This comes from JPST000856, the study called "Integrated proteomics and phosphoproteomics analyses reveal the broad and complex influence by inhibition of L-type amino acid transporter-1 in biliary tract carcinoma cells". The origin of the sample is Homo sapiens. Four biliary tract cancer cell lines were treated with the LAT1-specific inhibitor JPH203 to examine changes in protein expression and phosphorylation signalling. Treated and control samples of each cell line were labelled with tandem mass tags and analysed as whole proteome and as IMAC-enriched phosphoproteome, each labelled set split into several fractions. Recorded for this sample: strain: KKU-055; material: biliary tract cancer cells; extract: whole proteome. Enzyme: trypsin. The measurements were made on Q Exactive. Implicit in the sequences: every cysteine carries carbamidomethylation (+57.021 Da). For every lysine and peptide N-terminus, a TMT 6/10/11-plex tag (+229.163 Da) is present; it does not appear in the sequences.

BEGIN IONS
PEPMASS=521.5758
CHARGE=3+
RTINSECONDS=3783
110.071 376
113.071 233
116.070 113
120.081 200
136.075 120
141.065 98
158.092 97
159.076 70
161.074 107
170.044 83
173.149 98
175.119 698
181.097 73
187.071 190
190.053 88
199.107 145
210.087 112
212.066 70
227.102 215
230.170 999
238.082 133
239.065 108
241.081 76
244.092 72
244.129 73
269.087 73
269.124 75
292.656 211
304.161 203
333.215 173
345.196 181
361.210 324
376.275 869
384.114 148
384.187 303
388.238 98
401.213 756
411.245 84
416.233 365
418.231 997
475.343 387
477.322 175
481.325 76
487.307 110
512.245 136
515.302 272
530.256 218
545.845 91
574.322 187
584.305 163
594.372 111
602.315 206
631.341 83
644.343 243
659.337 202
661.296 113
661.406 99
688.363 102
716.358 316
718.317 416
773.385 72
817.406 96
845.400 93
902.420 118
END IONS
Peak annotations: y1 = 175.119 | y2 = 304.161 | y3 = 401.213 | y4 = 530.256 | y5 = 661.296 | y6 = 718.317 | b1 = 361.210 | b2 = 418.231 | b4 = 602.315 | b5 = 659.337 | b6 = 716.358 | b7 = 845.400 | b8 = 902.420 | y1-NH3 = 158.092 | y3-NH3 = 384.187 | y4-H2O = 512.245 | b4-H2O = 584.305 | a1 = 333.215 | a4 = 574.322 | a5 = 631.341 | a6 = 688.363 | a7 = 817.406 | GE-CO internal = 159.076 | GE internal = 187.071 | EP-CO internal = 199.107 | EP internal = 227.102 | GGE internal = 244.092 | whole tag = 230.170
Assignment: MGPSGGEGMEPER
Confidence: 99%
Modifications: only the fixed ones; Chemical formula: C60[13C]4H104N17[15N]O23S2; From protein: LIM and SH3 domain protein 1 (LASP1, Q14847); Residues: 131-143; Protein's organism: Homo sapiens; Order not fixed by the main ion series: P3-S4